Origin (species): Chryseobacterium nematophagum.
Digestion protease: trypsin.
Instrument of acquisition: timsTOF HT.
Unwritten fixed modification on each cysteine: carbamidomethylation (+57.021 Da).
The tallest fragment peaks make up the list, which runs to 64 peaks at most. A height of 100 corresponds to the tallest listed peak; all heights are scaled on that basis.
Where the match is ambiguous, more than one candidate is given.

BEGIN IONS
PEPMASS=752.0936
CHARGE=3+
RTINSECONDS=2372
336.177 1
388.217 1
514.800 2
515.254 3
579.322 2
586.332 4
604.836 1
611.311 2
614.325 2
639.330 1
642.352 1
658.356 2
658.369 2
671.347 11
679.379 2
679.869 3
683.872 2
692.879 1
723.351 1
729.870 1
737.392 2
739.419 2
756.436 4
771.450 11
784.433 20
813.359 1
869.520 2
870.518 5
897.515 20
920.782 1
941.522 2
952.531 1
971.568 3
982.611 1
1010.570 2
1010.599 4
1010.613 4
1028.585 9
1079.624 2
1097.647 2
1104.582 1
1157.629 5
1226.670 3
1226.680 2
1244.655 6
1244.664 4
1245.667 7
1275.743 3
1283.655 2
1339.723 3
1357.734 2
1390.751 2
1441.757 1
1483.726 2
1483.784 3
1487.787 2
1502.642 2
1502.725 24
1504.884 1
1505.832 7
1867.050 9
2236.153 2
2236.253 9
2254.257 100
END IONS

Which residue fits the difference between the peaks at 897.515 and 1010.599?
Observed difference: 113.084. Matching residue: leucine or isoleucine (L/I). Residue mass: 113.084.

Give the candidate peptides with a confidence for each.
RAASEVGLILSEGTVINRPGSK, 99%

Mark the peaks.
b7^2+ 336.177
y4 388.217
y10^2+ 514.800
b5 515.254
y11^2+ 579.322
a6 586.332
b12-H2O^2+ 604.836
b6 614.325
b13^2+ 642.352
y6 658.369
b7 671.347
y13^2+ 679.379
b14-H2O^2+ 683.872
b14^2+ 692.879
a8 756.436
y7 771.450
b8 784.433
a9 869.520
y8 870.518
b9 897.515
y9 971.568
a10 982.611
y10-H2O 1010.570
b10 1010.599
y10 1028.585
b11-H2O 1079.624
b11 1097.647
y11 1157.629
b12 1226.670
y12 1244.655
y12 isotope 1245.667
y13-H2O 1339.723
y13 1357.734
b15 1483.784
b18 1867.050
precursor 2254.257

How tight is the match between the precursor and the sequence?
The computed m/z is 752.0886; the error is therefore +6.6 ppm.

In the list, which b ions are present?
b5, b6, b7, b8, b9, b10, b11, b12, b13, b14, b15 and b18.

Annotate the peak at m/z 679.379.
The m/z 679.379 peak is y13^2+, meaning the last 13 residues (LSEGTVINRPGSK), charge 2+.